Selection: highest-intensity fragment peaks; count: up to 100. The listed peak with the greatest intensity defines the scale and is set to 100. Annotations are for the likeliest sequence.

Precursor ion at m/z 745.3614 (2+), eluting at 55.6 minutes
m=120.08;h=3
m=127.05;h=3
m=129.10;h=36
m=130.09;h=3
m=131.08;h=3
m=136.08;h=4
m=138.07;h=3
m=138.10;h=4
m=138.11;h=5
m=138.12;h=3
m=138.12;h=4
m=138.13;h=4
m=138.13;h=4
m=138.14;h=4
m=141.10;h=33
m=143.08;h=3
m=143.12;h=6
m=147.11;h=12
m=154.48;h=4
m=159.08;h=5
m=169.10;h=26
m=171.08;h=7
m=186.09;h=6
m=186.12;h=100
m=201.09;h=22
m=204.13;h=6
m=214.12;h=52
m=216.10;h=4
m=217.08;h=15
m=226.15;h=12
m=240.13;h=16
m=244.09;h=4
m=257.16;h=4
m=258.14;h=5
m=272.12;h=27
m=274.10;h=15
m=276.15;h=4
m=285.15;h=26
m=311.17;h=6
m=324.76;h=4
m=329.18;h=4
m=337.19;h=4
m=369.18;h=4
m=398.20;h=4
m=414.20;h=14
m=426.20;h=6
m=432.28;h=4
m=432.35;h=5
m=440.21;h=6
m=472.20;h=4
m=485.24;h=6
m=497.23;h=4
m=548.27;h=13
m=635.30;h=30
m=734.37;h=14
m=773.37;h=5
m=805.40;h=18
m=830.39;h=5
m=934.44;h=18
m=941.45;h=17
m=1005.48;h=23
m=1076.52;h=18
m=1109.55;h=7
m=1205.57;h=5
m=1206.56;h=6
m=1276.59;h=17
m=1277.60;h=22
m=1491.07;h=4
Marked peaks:
147.11 → y1
276.15 → y2
548.27 → y5
635.30 → y6
734.37 → y7
805.40 → y8
934.44 → y9
1005.48 → y10
1076.52 → y11
1205.57 → y12
1276.59 → y13
214.12 → b2
285.15 → b3
414.20 → b4
485.24 → b5
129.10 → y1-H2O
130.09 → y1-NH3
258.14 → y2-H2O
186.12 → a2
257.16 → a3
143.08 → int(AA)
201.09 → int(AE)
216.10 → int(NT)
272.12 → int(AEA)
1206.56 → y12 isotope
1277.60 → y13 isotope
Peptide candidates: {"[Carbamidomethyl]-GVAEAAEAVSGNTEK": "leaning"}
Neutral mass: 1488.708 Da

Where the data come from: organism=Triticum aestivum. Wheat mutant RYNO3936 and its wild-type parent Tugela DN were subjected to water deficit stress and re-watering. Leaf proteomes were compared over time (day 0, 7, 14, 21) by iTRAQ LC-MS. Leaf TCA/acetone protein extraction, reduction, MMTS alkylation, trypsin digestion, C18 stage-tip cleanup, iTRAQ labelling, LC-MS/MS on Orbitrap Fusion. Recorded for this sample: material: leaf. Proteolysis was carried out with trypsin. The instrument in this experiment was Orbitrap Fusion.